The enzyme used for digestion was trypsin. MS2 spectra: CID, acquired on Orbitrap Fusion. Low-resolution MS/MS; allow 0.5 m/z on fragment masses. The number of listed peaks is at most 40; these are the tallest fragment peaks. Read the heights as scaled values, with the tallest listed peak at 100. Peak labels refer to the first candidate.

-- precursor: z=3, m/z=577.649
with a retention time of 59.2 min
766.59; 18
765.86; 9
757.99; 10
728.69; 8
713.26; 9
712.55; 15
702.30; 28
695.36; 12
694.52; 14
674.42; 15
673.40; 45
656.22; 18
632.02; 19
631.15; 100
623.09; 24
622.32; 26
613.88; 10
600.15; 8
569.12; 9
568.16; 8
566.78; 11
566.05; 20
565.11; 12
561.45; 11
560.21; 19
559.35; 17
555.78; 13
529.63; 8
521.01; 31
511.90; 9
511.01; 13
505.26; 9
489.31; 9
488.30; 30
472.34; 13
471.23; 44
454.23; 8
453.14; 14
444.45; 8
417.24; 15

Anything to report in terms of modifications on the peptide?
No, none to report.

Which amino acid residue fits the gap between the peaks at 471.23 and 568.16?
The interval measures 96.93 and matches proline (P), residue mass 97.05.

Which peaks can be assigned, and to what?
y4 at 417.24 | y9++ at 444.45 | b5 at 471.23 | b5 13C at 472.34 | y5 at 488.30 | y5 13C at 489.31 | b10-H2O++ at 521.01 | y6 at 559.35 | b6 at 568.16 | y12++ at 631.15 | y7 at 673.40 | y7 13C at 674.42

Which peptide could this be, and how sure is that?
{"AGTIQPFETLNAAAQAK": "very strong"}

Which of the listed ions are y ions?
y4, y5, y6, y7, y9 and y12.

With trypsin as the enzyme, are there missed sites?
No missed cleavages.